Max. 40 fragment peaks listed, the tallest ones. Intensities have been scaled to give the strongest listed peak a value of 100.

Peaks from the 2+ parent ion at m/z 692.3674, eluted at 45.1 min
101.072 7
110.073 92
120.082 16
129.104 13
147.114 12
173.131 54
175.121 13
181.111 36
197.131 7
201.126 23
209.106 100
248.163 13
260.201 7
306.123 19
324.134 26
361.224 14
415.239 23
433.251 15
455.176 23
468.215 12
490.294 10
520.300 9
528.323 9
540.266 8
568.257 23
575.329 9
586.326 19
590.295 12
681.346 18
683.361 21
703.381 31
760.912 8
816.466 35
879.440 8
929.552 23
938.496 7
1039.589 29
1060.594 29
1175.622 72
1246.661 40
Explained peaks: 110.073 = immonium H; 175.121 = y1; 181.111 = a2; 209.106 = b2; 306.123 = b3-H2O; 324.134 = b3; 361.224 = y3; 455.176 = b4; 540.266 = a5; 568.257 = b5; 590.295 = y5; 681.346 = b6; 683.361 = p-H2O++; 703.381 = y6; 816.466 = y7; 929.552 = y8; 1060.594 = y9; 1175.622 = y10; 1246.661 = y11
Sequences that fit: {"HADMLIINDVSR": "confident"}
Modified residues: none
Monoisotopic mass: 1382.6976 Da
Mass error: +16.3 ppm
Explained intensity: 67%
Cleavages seen: 9 of 11
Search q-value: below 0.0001
Source protein: Coenzyme A biosynthesis bifunctional protein CoaBC (coaBC, A0ABS7V543)
Order not shown by the fragments: N8-D9, V10-S11

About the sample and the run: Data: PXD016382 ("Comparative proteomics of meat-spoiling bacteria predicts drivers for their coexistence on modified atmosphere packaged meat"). Experimental condition: material: bacterial cells; medium: meat simulation medium; time: exponential growth phase. The protease used was trypsin. Recorded with HCD fragmentation (instrument: Q Exactive HF-X).